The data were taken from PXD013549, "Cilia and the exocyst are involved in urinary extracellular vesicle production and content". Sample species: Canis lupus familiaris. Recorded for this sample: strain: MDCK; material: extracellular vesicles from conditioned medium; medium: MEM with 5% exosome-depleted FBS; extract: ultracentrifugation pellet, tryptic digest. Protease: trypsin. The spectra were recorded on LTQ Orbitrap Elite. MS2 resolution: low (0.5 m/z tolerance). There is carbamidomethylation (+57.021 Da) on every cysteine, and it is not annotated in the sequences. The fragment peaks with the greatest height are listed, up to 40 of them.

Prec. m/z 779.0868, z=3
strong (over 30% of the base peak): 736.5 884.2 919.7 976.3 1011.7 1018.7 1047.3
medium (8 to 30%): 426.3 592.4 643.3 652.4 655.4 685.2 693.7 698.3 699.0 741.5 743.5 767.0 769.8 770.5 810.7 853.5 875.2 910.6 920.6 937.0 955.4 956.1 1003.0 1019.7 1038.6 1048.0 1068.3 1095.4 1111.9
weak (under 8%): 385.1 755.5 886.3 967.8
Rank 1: LEAAIAEAEERGELALKDAHAK
Posterior probability: 90%
Molecular formula: C100H167N29O35 | Precursor error: +8.8 ppm | Protein's organism: Canis lupus | Measured neutral mass: 2334.239 Da | Residues the ladder does not order: A8-R11, G12-E13, A15-D18, A19-K22
Ion assignments: {"y17++": 919.7, "y20++": 1047.3, "y18++": 976.3, "y19++": 1011.7, "y16++": 884.2, "b7+": 698.3, "b21++ or y10+": 1095.4, "y17-H2O++": 910.6, "y21++": 1111.9, "b18++": 955.4, "y8+": 853.5, "y4+": 426.3, "b11++": 592.4, "y6-NH3+": 652.4, "b13++": 685.2, "y18-NH3++": 967.8}